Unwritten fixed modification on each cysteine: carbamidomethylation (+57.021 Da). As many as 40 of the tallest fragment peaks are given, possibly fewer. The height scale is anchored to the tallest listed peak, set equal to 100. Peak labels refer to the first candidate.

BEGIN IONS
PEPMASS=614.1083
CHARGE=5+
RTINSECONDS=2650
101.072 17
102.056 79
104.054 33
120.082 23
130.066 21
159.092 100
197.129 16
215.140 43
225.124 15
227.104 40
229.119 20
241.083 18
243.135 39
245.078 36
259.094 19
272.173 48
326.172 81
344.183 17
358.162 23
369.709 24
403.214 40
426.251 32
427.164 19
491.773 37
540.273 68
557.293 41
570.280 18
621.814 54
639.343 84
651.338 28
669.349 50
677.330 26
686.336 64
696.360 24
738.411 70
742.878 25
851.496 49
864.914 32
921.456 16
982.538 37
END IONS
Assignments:
272.173  y2 +PR
403.214  y3 +M
540.273  y4 +H
639.343  y5 +V
738.411  y6 +V
369.709  y6 2+
851.496  y7 +L
426.251  y7 2+
982.538  y8 +M
491.773  y8 2+
557.293  y9 2+ +M
621.814  y10 2+ +E
686.336  y11 2+ +E
742.878  y12 2+ +L
864.914  y14 2+ +DE
921.456  y15 2+ +L
243.135  b2 +EL
344.183  b3 +T
570.280  b5 +PE
669.349  b6 +V
677.330  y11-H2O 2+
225.124  b2-H2O
326.172  b3-H2O
651.338  b6-H2O
102.056  a1
215.140  a2
227.104  internal PE
229.119  internal EV
241.083  internal EE-H2O
245.078  internal DE
259.094  internal EE
358.162  internal LDE
696.360  internal PEVLQE
101.072  imm Q
104.054  imm M
159.092  imm W
Peptide: ELTPEVLQEWLDELEEMMLVVHMPR [very high, 99%]
Mods: none; Chemical formula: C136H216N32O42S3; Monoisotopic mass: 3065.4912 Da; Error: +4.5 ppm; Matched intensity: 95%; Cleavages seen: 17 of 24; Protein: Antithrombin-III (SERPINC1, P01008); Protein positions: 330-354; Measured neutral mass: 3065.505 Da; Order taken from the database: E1-L2, P4-E5, L7-W10, D12-E13, P24-R25

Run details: Organism: Homo sapiens. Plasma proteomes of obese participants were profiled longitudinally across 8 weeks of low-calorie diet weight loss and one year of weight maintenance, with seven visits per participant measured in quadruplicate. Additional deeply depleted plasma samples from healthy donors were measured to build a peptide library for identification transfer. Sample conditions: material: blood plasma; clinical group: obesity; extract: undepleted plasma digest. Proteins were digested with trypsin. The fragmentation method was HCD.